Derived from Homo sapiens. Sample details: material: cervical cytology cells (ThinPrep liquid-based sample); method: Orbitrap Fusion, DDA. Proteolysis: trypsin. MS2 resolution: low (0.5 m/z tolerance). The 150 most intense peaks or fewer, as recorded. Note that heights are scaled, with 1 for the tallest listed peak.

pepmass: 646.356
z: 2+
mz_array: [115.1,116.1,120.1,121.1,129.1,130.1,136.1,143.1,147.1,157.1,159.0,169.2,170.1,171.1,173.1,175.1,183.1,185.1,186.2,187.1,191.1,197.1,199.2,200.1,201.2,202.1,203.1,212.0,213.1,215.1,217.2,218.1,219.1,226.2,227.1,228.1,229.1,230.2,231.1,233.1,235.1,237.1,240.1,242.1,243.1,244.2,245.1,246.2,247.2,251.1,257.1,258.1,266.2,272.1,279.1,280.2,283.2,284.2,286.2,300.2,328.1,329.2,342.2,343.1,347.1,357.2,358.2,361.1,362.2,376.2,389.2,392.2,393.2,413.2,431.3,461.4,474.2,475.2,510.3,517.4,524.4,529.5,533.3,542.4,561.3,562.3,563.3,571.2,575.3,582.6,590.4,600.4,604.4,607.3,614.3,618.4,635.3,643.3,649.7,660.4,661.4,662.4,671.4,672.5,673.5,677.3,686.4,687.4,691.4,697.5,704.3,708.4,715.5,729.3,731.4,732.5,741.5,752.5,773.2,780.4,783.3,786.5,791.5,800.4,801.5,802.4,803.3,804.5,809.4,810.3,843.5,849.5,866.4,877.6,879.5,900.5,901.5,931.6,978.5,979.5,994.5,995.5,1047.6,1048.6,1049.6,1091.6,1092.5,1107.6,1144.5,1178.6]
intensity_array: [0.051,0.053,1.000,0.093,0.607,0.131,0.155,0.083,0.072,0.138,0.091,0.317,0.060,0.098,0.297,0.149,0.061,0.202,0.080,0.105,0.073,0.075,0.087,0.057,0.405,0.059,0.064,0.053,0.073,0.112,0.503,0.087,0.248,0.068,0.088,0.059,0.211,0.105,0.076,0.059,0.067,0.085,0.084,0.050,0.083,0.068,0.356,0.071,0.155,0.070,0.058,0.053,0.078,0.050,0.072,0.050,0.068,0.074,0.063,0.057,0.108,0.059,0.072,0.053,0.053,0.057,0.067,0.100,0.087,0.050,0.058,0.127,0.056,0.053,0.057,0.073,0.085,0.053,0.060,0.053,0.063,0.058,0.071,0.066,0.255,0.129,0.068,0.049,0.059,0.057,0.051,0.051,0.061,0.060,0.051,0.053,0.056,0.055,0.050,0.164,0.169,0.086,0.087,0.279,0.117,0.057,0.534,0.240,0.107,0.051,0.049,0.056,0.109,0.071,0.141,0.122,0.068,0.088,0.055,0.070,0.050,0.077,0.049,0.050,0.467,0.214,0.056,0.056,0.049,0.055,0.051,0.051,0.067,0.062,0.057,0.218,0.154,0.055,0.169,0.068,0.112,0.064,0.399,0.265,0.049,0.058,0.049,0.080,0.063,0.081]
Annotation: no ion series assigned
Possible sequences: not identified
Measured neutral mass: 1290.697 Da